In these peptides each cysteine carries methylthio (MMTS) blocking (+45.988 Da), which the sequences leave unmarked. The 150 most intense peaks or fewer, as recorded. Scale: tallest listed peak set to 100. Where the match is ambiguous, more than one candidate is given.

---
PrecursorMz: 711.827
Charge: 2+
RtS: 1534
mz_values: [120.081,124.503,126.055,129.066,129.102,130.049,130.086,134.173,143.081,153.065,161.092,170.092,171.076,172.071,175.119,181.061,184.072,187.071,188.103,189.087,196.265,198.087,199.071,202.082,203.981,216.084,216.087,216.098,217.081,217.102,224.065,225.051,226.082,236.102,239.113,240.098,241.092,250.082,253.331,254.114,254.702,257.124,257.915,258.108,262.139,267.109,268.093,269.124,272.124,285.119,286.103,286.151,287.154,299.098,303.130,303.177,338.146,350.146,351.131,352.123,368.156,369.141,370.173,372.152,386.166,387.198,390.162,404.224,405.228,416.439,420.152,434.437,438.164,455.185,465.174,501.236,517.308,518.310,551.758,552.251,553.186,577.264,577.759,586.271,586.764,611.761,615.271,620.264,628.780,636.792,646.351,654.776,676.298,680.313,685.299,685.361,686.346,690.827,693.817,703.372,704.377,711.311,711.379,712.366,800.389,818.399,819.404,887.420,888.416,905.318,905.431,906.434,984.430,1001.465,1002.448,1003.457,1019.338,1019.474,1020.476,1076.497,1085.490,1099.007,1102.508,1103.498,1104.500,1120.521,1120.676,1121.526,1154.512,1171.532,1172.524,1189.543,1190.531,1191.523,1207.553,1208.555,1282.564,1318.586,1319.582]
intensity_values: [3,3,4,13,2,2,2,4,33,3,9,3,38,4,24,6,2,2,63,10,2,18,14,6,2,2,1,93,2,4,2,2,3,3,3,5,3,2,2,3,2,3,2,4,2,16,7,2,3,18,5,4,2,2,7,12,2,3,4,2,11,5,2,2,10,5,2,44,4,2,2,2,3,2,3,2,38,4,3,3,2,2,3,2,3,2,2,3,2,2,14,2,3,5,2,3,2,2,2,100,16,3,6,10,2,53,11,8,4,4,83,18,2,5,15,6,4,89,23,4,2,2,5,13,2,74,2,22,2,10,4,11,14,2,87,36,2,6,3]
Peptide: NTSTNSDGEITQR
Confidence: 99%
Modified residues: none
Molecular formula: C54H91N19O26
Explained intensity: 79%
Bonds covered: 11 of 12
Source protein: RING-type E3 ubiquitin transferase (AXG93_2294s1180, A0A176WGY8)
Taxon: Marchantia polymorpha
Measured neutral mass: 1421.639 Da
Peak identities: 175.119 is y1, 303.177 is y2, 404.224 is y3, 517.308 is y4, 646.351 is y5, 703.372 is y6, 818.399 is y7, 905.431 is y8, 1019.474 is y9, 1120.521 is y10, 1207.553 is y11, 216.098 is b2, 303.130 is b3, 286.151 is y2-NH3, 387.198 is y3-NH3, 685.361 is y6-H2O, 686.346 is y6-NH3, 800.389 is y7-H2O, 887.420 is y8-H2O, 1001.465 is y9-H2O, 1002.448 is y9-NH3, 501.236 is y9-H2O^2, 1102.508 is y10-H2O, 1103.498 is y10-NH3, 551.758 is y10-H2O^2, 552.251 is y10-NH3^2, 1189.543 is y11-H2O, 1190.531 is y11-NH3, 198.087 is b2-H2O, 199.071 is b2-NH3, 285.119 is b3-H2O, 286.103 is b3-NH3, 386.166 is b4-H2O, 188.103 is a2, 161.092 is TS-CO internal, 171.076 is TS-H2O internal, 184.072 is NS-H2O internal, 187.071 is GE internal, 189.087 is TS internal, 202.082 is NS internal, 390.162 is STNS internal, 217.102 is b2 iso1, 287.154 is y2-NH3 iso1, 405.228 is y3 iso1, 518.310 is y4 iso1, 704.377 is y6 iso1, 819.404 is y7 iso1, 888.416 is y8-H2O iso1, 906.434 is y8 iso1, 1003.457 is y9-NH3 iso1, 1020.476 is y9 iso1, 1104.500 is y10-NH3 iso1, 1121.526 is y10 iso1, 1208.555 is y11 iso1

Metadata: Derived from Marchantia polymorpha. Digestion enzyme: trypsin. Spectra were recorded on Orbitrap Exploris 480 using HCD fragmentation.